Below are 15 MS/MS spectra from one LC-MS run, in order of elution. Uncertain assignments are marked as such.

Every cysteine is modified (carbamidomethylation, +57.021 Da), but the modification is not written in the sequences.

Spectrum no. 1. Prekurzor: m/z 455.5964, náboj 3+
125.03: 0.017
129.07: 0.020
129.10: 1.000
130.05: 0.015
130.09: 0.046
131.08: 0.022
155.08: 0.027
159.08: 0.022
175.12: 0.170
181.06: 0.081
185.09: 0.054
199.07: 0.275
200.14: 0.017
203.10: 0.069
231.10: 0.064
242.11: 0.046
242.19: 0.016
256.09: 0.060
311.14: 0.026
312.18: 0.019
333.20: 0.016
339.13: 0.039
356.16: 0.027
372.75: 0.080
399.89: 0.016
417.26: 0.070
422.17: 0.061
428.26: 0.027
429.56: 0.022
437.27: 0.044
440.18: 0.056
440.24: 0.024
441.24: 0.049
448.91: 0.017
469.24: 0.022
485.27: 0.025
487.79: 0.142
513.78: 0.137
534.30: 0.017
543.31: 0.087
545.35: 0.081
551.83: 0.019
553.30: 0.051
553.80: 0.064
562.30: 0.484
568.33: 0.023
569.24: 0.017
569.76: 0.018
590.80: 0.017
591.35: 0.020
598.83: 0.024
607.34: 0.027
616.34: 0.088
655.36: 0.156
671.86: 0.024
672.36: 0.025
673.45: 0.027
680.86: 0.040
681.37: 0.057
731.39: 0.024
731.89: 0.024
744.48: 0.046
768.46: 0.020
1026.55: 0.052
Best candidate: IKPGSNISKQHR, 99%
Formula: C58H101N21O17
Calculated monoisotopic mass: 1363.7684 Da
Error: -0.8 ppm
Organism: Mus musculus
Fragment assignments: 562.30 y10++ | 175.12 y1 | 655.36 y5 | 513.78 y9++ | 553.80 y10-NH3++ | 1026.55 y9 | 553.30 y10-H2O++ | 242.11 internal PGS | 356.16 internal PGSN | 485.27 y8++ | 440.24 y3 | 568.33 y4 | 469.24 internal PGSNI | 768.46 y6 | 312.18 y2 | 242.19 b2

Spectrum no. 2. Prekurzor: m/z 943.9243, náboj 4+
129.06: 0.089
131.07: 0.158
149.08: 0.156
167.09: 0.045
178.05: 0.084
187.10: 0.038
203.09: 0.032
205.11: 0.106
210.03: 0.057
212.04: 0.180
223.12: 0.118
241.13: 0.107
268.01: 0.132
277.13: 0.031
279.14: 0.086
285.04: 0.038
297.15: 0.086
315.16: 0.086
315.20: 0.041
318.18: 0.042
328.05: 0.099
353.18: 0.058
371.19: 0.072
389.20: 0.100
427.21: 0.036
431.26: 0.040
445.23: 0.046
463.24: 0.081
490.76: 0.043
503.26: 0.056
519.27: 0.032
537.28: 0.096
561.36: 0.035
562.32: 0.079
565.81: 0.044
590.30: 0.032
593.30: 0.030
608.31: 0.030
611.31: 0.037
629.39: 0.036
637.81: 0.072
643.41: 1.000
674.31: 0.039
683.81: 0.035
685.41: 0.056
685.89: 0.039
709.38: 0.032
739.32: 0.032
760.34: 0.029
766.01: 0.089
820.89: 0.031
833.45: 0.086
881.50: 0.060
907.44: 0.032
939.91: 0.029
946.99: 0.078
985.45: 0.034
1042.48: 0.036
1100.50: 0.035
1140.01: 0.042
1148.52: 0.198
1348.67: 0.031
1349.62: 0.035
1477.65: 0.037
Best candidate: MPETSTKGAESTEQPDNSNQTQHPGDSSSDGLRQR, 60%
Fragment assignments: 1148.52 y21++ | 766.01 y21+++ | 637.81 y12++ | 503.26 y9++ | 1140.01 y21-NH3++ | 315.20 y5++ | 1477.65 b14 | 1042.48 y19++ | 629.39 y5 | 985.45 y18++ | 739.32 b14++ | 820.89 y15++

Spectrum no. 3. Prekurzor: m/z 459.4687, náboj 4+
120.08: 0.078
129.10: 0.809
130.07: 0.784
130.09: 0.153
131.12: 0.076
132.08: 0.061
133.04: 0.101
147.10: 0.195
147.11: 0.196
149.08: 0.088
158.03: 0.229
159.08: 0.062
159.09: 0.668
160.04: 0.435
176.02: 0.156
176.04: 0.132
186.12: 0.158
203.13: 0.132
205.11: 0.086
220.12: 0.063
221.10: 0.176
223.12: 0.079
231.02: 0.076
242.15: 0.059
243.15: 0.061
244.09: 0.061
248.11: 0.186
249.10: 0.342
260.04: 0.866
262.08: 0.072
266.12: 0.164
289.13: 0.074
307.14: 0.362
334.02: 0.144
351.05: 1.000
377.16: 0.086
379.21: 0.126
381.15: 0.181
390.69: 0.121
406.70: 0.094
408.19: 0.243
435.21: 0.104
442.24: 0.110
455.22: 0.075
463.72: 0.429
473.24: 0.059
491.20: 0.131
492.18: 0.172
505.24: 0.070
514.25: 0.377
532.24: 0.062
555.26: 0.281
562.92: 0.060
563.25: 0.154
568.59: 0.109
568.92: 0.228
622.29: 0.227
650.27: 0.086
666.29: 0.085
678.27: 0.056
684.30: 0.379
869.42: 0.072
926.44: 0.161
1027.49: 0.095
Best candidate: KDAGLWHGMFANVM[Oxidation]NK, 40%
Fragment assignments: 129.10 y1-H2O | 159.09 imm W | 514.25 y9++ | 408.19 y3 | 147.11 y1 | 130.09 y1-NH3 | 1027.49 y9 | 149.08 b3-H2O++ | 120.08 imm F | 455.22 parent-NH3++++ | 243.15 y2-H2O

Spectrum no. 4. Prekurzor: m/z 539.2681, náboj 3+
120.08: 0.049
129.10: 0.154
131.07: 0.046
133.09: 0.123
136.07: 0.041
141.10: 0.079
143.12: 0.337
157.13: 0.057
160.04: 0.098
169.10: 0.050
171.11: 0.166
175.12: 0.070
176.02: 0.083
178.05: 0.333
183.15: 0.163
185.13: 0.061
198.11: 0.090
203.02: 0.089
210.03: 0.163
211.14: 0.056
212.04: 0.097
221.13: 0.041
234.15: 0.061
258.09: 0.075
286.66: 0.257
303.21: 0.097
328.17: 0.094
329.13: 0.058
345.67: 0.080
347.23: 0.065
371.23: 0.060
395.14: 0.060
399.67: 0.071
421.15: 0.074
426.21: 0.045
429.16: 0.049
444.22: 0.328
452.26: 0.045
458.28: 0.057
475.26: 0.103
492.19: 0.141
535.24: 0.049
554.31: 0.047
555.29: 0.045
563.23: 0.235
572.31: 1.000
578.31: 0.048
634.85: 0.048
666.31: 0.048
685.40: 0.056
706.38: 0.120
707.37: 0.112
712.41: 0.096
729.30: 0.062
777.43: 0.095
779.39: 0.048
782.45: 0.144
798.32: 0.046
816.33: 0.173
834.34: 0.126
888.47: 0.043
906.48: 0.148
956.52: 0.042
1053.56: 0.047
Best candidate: APCYAPSSPLPGDRK, 98%
Formula: C70H110N20O22S
Calculated monoisotopic mass: 1614.7824 Da
Error: +0.0 ppm
Organism: Mus musculus
Fragment assignments: 572.31 y5 | 286.66 y5++ | 563.23 b5 | 816.33 b8-H2O | 129.10 y1-H2O | 782.45 y7 | 492.19 b4 | 834.34 b8 | 475.26 y4 | 303.21 y2 | 141.10 a2 | 421.15 internal PCY | 729.30 b7-H2O | 395.14 internal CYA | 329.13 b3 | 685.40 y6 | 169.10 b2 | 535.24 a5 | 1053.56 y10 | 554.31 y5-H2O | 426.21 internal PGDR | 956.52 y9 | 136.07 imm Y

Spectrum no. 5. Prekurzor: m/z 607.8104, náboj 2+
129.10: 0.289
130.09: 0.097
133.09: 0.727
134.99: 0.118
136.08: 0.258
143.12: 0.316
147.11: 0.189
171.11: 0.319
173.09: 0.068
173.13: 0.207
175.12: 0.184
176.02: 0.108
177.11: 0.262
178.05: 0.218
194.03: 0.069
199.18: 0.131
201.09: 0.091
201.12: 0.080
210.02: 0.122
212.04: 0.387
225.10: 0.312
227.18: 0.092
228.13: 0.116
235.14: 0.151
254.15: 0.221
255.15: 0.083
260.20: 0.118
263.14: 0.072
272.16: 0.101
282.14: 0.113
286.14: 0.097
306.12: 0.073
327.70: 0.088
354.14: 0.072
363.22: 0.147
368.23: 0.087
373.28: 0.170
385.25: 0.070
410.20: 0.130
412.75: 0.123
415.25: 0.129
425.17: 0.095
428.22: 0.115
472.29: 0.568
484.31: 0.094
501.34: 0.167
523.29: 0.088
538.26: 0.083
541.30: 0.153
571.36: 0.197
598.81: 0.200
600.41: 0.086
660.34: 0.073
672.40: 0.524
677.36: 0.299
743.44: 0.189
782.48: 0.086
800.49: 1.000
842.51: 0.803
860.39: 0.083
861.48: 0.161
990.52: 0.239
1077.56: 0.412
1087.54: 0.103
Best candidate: HSEALPLYER, 99%
Formula: C54H83N15O17
Calculated monoisotopic mass: 1213.6091 Da
Error: -2.4 ppm
Fragment assignments: 1077.56 y9 | 225.10 b2 | 677.36 y5 | 136.08 imm Y | 990.52 y8 | 598.81 parent-H2O++ | 175.12 y1 | 861.48 y7 | 425.17 b4 | 538.26 b5 | 660.34 y5-NH3 | 354.14 b3

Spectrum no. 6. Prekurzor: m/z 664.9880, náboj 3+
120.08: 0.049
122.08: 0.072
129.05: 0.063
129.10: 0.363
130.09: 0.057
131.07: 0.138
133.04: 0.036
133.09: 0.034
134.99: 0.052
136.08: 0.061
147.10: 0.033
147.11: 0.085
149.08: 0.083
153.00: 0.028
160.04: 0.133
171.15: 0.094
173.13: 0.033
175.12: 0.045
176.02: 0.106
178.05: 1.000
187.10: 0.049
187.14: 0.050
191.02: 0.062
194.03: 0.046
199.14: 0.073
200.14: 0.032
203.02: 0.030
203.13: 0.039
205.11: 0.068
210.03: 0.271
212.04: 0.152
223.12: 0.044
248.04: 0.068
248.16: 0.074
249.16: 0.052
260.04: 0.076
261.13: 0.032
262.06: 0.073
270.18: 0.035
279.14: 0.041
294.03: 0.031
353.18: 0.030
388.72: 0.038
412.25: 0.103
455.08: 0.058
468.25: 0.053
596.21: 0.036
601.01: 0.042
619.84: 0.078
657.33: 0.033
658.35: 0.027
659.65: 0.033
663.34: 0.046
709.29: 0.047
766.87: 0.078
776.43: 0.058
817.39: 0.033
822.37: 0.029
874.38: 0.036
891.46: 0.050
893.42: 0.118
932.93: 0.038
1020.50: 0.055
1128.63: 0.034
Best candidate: KACTPVGCVEDLGRDSTK, 90%
Formula: C80H137N25O30S2
Calculated monoisotopic mass: 1991.9405 Da
Error: +0.9 ppm
Organism: Mus musculus
Fragment assignments: 129.10 y1-H2O | 147.11 y1 | 766.87 y14++ | 248.16 y2 | 776.43 y7 | 130.09 y1-NH3 | 1020.50 y9 | 891.46 y8 | 663.34 y6 | 932.93 y17++ | 388.72 y7++ | 133.04 imm C(cam) | 874.38 b8 | 817.39 y15++ | 657.33 b6 | 200.14 b2

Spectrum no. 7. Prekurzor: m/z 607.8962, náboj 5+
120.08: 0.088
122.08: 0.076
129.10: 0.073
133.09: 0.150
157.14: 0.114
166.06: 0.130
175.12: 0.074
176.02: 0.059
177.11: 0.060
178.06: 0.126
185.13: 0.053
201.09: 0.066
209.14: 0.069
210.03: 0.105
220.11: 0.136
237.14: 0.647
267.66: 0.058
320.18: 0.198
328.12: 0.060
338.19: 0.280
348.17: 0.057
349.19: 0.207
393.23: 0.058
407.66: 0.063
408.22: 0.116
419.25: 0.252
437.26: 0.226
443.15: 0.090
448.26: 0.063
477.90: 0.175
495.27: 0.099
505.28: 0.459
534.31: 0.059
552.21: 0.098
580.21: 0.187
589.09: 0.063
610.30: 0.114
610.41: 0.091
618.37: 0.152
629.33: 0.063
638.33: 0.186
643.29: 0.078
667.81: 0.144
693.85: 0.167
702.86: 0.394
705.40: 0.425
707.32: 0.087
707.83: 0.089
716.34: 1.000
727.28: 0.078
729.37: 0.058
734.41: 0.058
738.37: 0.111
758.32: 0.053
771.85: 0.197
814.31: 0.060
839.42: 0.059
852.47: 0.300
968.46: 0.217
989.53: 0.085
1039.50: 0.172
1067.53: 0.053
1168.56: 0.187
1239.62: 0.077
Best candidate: VHTVPLDARDGNEAEPDDDHFSIGVSSR, 90%
Formula: C127H195N39O48
Calculated monoisotopic mass: 3034.4017 Da
Error: +14.1 ppm
Organism: Mus musculus
Fragment assignments: 716.34 y13++ | 237.14 b2 | 505.28 y5 | 705.40 y7 | 702.86 b13++ | 852.47 y8 | 338.19 b3 | 419.25 b4-H2O | 437.26 b4 | 349.19 y3 | 320.18 b3-H2O | 771.85 y14-H2O++ | 580.21 internal PDDDH | 638.33 b12++ | 477.90 y13+++ | 693.85 b13-H2O++ | 618.37 y6 | 667.81 y12++ | 610.30 y11++ | 738.37 b14++ | 495.27 y9++ | 443.15 internal PDDD | 120.08 imm F | 989.53 y9 | 727.28 internal PDDDHF | 175.12 y1 | 209.14 a2 | 201.09 internal EA | 629.33 b12-H2O++ | 448.26 y4 | 328.12 internal PDD | 534.31 b5 | 267.66 b5++ | 729.37 b14-H2O++

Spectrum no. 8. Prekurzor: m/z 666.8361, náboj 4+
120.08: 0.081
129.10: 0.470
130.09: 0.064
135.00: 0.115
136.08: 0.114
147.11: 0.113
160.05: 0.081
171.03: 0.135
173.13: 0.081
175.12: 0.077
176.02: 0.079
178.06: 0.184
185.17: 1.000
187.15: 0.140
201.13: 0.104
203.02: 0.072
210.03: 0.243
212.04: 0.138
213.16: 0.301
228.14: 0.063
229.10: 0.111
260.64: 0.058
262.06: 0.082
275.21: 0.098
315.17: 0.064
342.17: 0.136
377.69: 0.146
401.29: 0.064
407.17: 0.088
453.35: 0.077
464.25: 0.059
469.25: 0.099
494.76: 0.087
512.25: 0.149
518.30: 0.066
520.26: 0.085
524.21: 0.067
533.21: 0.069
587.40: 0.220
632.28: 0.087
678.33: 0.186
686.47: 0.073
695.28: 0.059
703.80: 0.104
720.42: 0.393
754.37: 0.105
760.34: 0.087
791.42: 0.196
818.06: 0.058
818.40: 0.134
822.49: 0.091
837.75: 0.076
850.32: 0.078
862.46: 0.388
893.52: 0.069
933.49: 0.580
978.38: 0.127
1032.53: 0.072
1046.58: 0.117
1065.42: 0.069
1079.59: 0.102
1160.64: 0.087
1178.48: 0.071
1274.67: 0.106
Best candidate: VLGPDHPDCAQSLNNLAALCNEKK, 90%
Formula: C111H182N34O38S2
Calculated monoisotopic mass: 2663.2796 Da
Error: +13.4 ppm
Organism: Mus musculus
Fragment assignments: 185.17 a2 | 933.49 y8 | 129.10 y1-H2O | 862.46 y7 | 213.16 b2 | 791.42 y6 | 678.33 y5 | 818.40 y22+++ iso1 | 1046.58 y9 | 147.11 y1 | 1274.67 y11 | 275.21 y2 | 407.17 internal GPDH | 518.30 y4 | 130.09 y1-NH3 | 315.17 internal SLN | 818.06 y22+++

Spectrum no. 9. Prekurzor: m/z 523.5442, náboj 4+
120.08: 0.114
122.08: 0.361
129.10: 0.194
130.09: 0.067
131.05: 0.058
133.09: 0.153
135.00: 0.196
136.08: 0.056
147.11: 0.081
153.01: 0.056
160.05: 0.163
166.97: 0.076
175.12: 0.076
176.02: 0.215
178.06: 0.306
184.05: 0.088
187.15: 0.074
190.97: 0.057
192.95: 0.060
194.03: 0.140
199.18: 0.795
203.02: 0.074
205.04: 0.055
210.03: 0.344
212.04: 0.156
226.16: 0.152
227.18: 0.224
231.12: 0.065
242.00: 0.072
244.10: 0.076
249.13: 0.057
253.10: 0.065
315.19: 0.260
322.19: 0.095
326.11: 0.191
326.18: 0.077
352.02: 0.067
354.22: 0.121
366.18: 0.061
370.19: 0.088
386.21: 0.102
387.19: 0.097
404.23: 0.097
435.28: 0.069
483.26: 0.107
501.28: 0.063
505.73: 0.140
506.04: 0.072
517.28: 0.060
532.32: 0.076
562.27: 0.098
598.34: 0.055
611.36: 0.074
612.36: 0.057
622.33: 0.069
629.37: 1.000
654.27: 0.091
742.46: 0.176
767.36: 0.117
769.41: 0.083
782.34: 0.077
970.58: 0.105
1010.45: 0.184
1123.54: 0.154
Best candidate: LLLDHQCLQDLLPKQEK, 90%
Formula: C92H155N25O28S
Calculated monoisotopic mass: 2090.1194 Da
Error: +13.5 ppm
Organism: Mus musculus
Fragment assignments: 629.37 y5 | 199.18 a2 | 315.19 y5++ | 227.18 b2 | 129.10 y1-H2O | 742.46 y6 | 354.22 internal PKQ | 483.26 internal PKQE | 970.58 y8 | 386.21 y3-H2O | 387.19 y3-NH3 | 147.11 y1 | 532.32 y4 | 611.36 y5-H2O | 622.33 y15+++ | 130.09 y1-NH3 | 366.18 internal LDH

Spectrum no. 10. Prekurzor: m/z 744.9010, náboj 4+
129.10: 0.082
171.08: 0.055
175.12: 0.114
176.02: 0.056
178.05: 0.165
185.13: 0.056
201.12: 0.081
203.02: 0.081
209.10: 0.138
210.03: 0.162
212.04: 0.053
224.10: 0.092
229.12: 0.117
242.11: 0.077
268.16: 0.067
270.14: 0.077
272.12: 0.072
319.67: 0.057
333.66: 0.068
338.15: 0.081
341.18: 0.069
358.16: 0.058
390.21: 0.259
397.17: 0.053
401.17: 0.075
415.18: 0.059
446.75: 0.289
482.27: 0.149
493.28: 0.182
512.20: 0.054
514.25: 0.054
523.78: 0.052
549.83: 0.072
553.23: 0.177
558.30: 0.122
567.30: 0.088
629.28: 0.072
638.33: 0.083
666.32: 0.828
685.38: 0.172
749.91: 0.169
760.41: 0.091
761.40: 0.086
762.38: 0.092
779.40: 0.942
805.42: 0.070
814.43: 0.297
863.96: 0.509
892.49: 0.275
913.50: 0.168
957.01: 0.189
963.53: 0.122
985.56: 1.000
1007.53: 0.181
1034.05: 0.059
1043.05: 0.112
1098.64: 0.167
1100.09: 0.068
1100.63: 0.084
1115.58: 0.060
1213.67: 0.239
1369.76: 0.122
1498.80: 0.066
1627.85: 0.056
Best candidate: AHETNLLIATSVVEEGVDIPKCNLVVR, 99%
Formula: C129H218N36O42S
Calculated monoisotopic mass: 2975.5750 Da
Error: -0.0 ppm
Organism: Mus musculus
Fragment assignments: 985.56 y8 | 779.40 b7 | 666.32 b6 | 863.96 y15++ | 814.43 y14++ | 446.75 b8++ | 892.49 b8 | 390.21 b7++ | 1213.67 y10 | 957.01 y17++ | 493.28 y8++ | 1007.53 y18++ | 553.23 b5 | 685.38 y12++ | 749.91 y13++ | 913.50 y16++ | 1098.64 y9 | 482.27 b9++ | 209.10 b2 | 963.53 b9 | 1369.76 y12 | 229.12 internal VE | 175.12 y1 | 1043.05 y19++ | 762.38 b7-NH3 | 760.41 y6 | 567.30 b11-H2O++ | 638.33 a6 | 201.12 internal VE-CO | 338.15 b3 | 401.17 internal EGVD | 272.12 internal GVD | 549.83 y9++ | 805.42 y14-H2O++ | 333.66 b6++ | 1100.09 b21-H2O++ | 1498.80 y13 | 1034.05 y19-H2O++ | 358.16 internal VEE | 1627.85 y14 | 185.13 internal IA | 523.78 b10-H2O++

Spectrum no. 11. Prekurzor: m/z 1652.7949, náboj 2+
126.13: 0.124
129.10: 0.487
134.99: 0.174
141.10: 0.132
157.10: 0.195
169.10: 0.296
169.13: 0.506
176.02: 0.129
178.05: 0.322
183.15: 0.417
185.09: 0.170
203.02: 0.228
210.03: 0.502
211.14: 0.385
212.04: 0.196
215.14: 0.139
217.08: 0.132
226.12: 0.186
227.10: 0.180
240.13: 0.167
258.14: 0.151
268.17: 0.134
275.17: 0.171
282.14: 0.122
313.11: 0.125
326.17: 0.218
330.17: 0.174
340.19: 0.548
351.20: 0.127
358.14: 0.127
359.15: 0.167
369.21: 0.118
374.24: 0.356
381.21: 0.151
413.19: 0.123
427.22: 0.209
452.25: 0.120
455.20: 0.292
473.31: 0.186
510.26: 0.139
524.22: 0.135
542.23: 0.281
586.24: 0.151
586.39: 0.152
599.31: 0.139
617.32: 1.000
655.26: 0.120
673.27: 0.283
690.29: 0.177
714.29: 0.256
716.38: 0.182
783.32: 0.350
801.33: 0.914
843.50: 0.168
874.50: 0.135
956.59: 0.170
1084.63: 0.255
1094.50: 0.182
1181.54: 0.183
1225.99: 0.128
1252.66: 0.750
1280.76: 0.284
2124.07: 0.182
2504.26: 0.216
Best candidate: SPPMEMQPPVSPQQSECNPVGALQELVVQK, 90%
Formula: C141H230N38O47S3
Calculated monoisotopic mass: 3303.5938 Da
Error: -5.6 ppm
Organism: Mus musculus
Fragment assignments: 801.33 b7 | 1252.66 y23++ | 129.10 y1-H2O | 374.24 y3 | 783.32 b7-H2O | 455.20 internal PPME | 1280.76 y12 | 673.27 b6 | 542.23 b5 | 714.29 internal PPMEMQ | 1084.63 y10 | 2504.26 y23 | 157.10 a2 | 473.31 y4 | 1181.54 b11 | 1094.50 b10 | 2124.07 y19 | 275.17 y2 | 185.09 b2 | 956.59 y8 | 843.50 y7 | 586.39 y5 | 258.14 y2-NH3 | 586.24 internal PPMEM | 381.21 internal PPVS | 524.22 b5-H2O | 358.14 internal PME | 413.19 b4 | 282.14 b3 | 655.26 b6-H2O

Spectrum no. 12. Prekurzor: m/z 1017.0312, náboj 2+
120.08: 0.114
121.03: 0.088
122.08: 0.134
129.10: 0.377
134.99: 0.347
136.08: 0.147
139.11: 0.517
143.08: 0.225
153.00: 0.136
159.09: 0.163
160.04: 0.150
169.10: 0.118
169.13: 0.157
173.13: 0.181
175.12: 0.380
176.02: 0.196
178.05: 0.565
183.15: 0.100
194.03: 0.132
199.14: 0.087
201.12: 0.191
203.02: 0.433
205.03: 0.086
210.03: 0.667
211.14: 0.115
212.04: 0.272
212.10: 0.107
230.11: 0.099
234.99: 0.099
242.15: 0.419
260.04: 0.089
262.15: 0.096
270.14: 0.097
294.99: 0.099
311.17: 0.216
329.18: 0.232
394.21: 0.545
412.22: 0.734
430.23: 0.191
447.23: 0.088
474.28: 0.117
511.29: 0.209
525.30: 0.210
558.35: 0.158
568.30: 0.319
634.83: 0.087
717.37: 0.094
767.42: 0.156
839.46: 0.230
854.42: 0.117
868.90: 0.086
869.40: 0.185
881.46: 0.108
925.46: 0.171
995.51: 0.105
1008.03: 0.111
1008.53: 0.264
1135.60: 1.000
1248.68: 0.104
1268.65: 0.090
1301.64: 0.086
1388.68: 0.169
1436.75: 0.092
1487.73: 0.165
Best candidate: SIQTVVSCLFNPENRLR, 90%
Formula: C87H145N27O27S
Calculated monoisotopic mass: 2032.0524 Da
Error: -2.2 ppm
Organism: Mus musculus
Fragment assignments: 1135.60 b10 | 412.22 b4-H2O | 175.12 y1 | 1008.53 parent-NH3++ | 329.18 b3 | 311.17 b3-H2O | 511.29 b5-H2O | 201.12 b2 | 430.23 b4 | 173.13 a2 | 1388.68 y11-NH3 | 1487.73 y12-NH3 | 558.35 y4 | 767.42 y6-NH3 | 120.08 imm F | 1008.03 parent-H2O++ | 881.46 y7-NH3 | 1301.64 y10-NH3

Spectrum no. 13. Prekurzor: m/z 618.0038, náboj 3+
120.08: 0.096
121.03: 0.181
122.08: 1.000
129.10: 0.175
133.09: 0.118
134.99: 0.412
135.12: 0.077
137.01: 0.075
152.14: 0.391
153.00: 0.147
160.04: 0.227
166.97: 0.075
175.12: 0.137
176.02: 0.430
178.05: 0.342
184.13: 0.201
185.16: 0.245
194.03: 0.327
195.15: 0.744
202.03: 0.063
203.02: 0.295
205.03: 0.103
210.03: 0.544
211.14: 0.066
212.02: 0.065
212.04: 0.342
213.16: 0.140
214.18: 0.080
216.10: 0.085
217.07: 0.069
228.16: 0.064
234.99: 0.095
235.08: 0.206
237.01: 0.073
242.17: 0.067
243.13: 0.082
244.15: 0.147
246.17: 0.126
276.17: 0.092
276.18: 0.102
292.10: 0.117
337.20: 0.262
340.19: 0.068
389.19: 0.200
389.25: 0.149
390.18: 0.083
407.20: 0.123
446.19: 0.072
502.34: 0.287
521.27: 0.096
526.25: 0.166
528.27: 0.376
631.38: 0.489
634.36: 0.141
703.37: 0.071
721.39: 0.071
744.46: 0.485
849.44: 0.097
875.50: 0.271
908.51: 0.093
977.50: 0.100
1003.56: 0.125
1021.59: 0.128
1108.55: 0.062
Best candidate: KSGFTLSQQMLELITR, 99%
Formula: C81H138N22O25S
Calculated monoisotopic mass: 1850.9924 Da
Error: -1.5 ppm
Organism: Mus musculus
Fragment assignments: 631.38 y5 | 744.46 y6 | 502.34 y4 | 875.50 y7 | 389.25 y3 | 634.36 b6 | 175.12 y1 | 1003.56 y8 | 977.50 b9 | 849.44 b8 | 521.27 b5 | 120.08 imm F | 276.17 y2 | 703.37 b7-H2O | 721.39 b7 | 1108.55 b10

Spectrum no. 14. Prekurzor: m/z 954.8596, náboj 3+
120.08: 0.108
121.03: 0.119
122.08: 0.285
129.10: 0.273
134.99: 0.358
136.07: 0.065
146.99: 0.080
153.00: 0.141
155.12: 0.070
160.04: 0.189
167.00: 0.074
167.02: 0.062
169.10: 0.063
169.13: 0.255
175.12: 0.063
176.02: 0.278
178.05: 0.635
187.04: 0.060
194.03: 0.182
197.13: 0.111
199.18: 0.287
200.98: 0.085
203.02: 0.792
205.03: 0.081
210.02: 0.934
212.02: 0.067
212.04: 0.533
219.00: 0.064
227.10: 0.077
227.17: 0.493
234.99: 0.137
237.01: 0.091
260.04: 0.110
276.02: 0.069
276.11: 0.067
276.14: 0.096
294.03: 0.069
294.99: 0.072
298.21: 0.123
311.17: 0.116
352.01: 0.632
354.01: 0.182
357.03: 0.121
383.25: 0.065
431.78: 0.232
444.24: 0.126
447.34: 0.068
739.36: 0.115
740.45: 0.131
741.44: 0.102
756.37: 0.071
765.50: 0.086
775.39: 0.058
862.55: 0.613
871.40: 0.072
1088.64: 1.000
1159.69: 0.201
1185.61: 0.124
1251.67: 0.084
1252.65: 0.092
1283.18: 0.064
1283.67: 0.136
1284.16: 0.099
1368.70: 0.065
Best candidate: LLAPVNCTIADFLM[Oxidation]KAPEPPPALIVR, 90%
Formula: C131H216N32O35S2
Calculated monoisotopic mass: 2861.5547 Da
Error: +0.8 ppm
Organism: Mus musculus
Fragment assignments: 1088.64 y10 | 862.55 y8 | 227.17 b2 | 199.18 a2 | 431.78 y8++ | 1159.69 y11 | 1283.67 y23++ iso1 | 298.21 b3 | 311.17 internal PVN | 120.08 imm F | 765.50 y7 | 383.25 y7++ | 1283.18 y23++ | 175.12 y1

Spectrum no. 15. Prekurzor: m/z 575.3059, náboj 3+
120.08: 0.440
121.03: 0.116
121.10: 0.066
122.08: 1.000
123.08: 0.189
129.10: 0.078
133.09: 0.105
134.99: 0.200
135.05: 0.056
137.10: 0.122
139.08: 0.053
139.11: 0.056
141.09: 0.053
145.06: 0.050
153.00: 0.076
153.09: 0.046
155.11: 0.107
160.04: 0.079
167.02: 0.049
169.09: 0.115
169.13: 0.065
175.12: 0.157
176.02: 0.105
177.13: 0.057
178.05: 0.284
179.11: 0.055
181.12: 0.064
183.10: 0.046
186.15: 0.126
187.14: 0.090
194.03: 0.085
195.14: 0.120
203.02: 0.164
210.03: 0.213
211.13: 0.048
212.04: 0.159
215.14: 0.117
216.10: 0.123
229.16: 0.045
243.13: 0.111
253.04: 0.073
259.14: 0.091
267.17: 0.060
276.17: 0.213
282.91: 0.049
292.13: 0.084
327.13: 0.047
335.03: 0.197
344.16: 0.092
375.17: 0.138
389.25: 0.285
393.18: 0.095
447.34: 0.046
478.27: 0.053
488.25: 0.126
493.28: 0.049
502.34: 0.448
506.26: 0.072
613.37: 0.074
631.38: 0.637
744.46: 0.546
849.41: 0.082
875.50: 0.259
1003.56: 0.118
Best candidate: SGFTLSQQMLELITR, 99%
Formula: C75H126N20O24S
Calculated monoisotopic mass: 1722.8975 Da
Error: -0.9 ppm
Organism: Mus musculus
Fragment assignments: 631.38 y5 | 744.46 y6 | 502.34 y4 | 120.08 imm F | 389.25 y3 | 875.50 y7 | 276.17 y2 | 175.12 y1 | 375.17 b4-H2O | 488.25 b5-H2O | 216.10 internal SQ | 1003.56 y8 | 215.14 internal TL | 243.13 internal LE | 393.18 b4 | 344.16 internal SQQ | 259.14 y2-NH3 | 187.14 internal TL-CO | 292.13 b3 | 849.41 b8 | 613.37 y5-H2O | 506.26 b5 | 478.27 a5 | 145.06 b2 | 493.28 y8-H2O++

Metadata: The sample originates from Mus musculus. The study asks which proteins interact with the endonuclease DICER in male germ cells, as part of work on DICER's role in processing pericentric major satellite repeat transcripts during spermatogenesis. DICER was immunoprecipitated from juvenile mouse testis lysate in two replicates and compared with a rabbit IgG control immunoprecipitation. Sample details: material: testis lysate; time: 17-18 days postpartum; treatment: anti-DICER immunoprecipitation; extract: immunoprecipitate, on-bead trypsin digest. Digestion was done with trypsin. How were the spectra acquired? On Q Exactive HF-X, using HCD.